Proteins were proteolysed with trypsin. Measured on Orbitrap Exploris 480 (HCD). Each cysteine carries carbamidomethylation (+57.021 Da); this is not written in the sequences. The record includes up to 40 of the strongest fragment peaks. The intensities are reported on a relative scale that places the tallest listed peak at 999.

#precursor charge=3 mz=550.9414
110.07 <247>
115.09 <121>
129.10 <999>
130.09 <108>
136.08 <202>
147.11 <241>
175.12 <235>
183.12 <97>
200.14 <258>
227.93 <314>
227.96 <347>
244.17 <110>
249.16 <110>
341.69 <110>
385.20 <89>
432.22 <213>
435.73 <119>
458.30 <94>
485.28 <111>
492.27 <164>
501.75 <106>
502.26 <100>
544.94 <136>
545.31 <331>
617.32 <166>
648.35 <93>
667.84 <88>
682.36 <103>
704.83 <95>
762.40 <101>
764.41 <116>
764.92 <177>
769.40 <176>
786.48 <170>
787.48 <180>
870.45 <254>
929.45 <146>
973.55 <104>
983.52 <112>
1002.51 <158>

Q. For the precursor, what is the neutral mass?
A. 1649.802 Da, i.e. (m/z − 1.00728) × 3.

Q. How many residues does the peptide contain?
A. It has 15 residues.

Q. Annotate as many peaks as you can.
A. 545.31 y5; 870.45 y8; 110.07 immonium H; 175.12 y1; 432.22 y4; 136.08 immonium Y; 769.40 y7; 617.32 y11²⁺; 492.27 y9²⁺; 544.94 p-H2O³⁺; 435.73 y8²⁺; 983.52 y9; 341.69 y6²⁺; 682.36 y6; 385.20 y7²⁺; 667.84 y12²⁺

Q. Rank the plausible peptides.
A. QTSTSYLTSHLAADR
Probability: 99%

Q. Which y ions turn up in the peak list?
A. y1, y4, y5, y6, y7, y8, y9, y11 and y12.

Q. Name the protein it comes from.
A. non-specific serine/threonine protein kinase (Csnk1g1, A0AAX6R8Z8, Heterocephalus glaber), residues 386 to 400.